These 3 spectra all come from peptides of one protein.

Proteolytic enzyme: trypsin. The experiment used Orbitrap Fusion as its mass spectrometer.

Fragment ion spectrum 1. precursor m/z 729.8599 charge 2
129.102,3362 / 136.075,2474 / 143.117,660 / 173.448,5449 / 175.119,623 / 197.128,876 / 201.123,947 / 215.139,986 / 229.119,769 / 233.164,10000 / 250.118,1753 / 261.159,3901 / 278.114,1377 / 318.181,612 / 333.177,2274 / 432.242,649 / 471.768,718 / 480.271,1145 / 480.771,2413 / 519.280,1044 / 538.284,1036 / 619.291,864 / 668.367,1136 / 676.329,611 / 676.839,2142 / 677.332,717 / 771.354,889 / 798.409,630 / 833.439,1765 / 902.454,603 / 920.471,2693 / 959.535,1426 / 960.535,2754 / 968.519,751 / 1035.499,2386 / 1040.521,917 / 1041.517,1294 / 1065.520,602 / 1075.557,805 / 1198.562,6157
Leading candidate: FIYDSGSGLSVKAD
ID confidence: 99%
Other contenders: none close
Fragment assignments:
  136.075 immonium Y
  201.123 int(LS)
  233.164 a2
  261.159 b2
  333.177 y3
  432.242 y4
  519.280 y5
  833.439 y9
  902.454 y10-18
  920.471 y10
  1035.499 y11
  1198.562 y12

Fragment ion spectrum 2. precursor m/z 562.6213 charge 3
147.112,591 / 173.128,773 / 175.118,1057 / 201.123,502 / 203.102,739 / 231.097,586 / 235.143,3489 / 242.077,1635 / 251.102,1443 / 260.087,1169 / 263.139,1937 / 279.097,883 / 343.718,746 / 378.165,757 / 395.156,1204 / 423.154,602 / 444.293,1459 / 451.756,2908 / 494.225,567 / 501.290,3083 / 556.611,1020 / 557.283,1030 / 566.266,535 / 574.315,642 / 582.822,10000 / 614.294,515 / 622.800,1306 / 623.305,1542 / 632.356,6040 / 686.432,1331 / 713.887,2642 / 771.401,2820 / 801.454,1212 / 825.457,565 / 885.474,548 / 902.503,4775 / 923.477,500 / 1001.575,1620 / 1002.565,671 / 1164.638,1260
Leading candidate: GSDYVYVTDNKGVIR
ID confidence: 99%
Other contenders: none close
Fragment assignments:
  173.128 int(VT-28)
  175.118 y1
  201.123 int(VT)
  235.143 int(YV-28)
  242.077 b3-18
  251.102 int(DY-28)
  260.087 b3
  263.139 int(YV)
  279.097 int(DY)
  343.718 y6^2
  378.165 int(DYV)
  395.156 a4
  423.154 b4
  444.293 y4
  451.756 y8^2
  501.290 y9^2
  582.822 y10^2
  632.356 y11^2
  686.432 y6
  713.887 y12^2
  771.401 y13^2
  801.454 y7
  885.474 y8-17
  902.503 y8
  1001.575 y9
  1164.638 y10

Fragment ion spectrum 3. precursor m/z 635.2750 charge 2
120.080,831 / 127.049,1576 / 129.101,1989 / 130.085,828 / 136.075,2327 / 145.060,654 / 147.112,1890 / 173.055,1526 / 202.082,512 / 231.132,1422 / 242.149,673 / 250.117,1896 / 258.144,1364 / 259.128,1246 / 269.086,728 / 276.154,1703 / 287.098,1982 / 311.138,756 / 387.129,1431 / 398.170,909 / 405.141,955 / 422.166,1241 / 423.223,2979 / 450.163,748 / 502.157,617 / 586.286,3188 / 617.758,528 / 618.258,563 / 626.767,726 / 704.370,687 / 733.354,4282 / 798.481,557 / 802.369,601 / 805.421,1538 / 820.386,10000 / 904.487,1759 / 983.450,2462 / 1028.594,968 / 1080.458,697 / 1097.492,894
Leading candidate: GDNYSFYFEK
ID confidence: 99%
Other contenders: none close
Fragment assignments:
  120.080 immonium F
  129.101 y1-18
  130.085 y1-17
  136.075 immonium Y
  145.060 a2
  147.112 y1
  173.055 b2
  258.144 y2-18
  259.128 y2-17
  269.086 b3-18
  276.154 y2
  287.098 b3
  311.138 int(FY)
  398.170 int(YSF)
  422.166 a4
  423.223 y3
  450.163 b4
  586.286 y4
  626.767 precursor-17^2
  733.354 y5
  802.369 y6-18
  820.386 y6
  983.450 y7
  1080.458 y8-17
  1097.492 y8

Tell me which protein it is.
Glucan-binding YG repeat protein (ABID13_002364, A0ABV2FXG7, Enterocloster citroniae).

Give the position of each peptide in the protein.
FIYDSGSGLSVKAD (366-379), GDNYSFYFEK (431-440), GSDYVYVTDNKGVIR (563-577).

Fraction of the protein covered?
Of 583 residues, they cover 39 (7%).